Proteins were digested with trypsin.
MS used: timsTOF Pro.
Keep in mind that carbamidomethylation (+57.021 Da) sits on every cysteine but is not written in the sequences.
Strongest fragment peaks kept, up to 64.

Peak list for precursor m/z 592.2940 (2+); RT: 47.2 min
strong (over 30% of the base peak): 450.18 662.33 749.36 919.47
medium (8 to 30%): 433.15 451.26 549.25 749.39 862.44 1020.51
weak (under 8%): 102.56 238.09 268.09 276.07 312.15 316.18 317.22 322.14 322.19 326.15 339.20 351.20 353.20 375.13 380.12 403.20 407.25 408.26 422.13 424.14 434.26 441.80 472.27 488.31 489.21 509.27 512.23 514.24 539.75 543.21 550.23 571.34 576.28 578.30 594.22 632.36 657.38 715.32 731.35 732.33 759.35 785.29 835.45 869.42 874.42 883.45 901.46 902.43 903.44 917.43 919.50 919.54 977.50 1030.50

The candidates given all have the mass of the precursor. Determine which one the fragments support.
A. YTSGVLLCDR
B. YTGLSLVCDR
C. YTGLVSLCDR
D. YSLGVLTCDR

Option B.

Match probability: 0.99
Peak labels: b3 322.14, internal VCD 375.13, y3-17 433.15, y3 450.18, y4 549.25, y5 662.33, y6-18 731.35, y6-17 732.33, y6 749.36, y7 862.44, y8-18 901.46, y8 919.47, y9 1020.51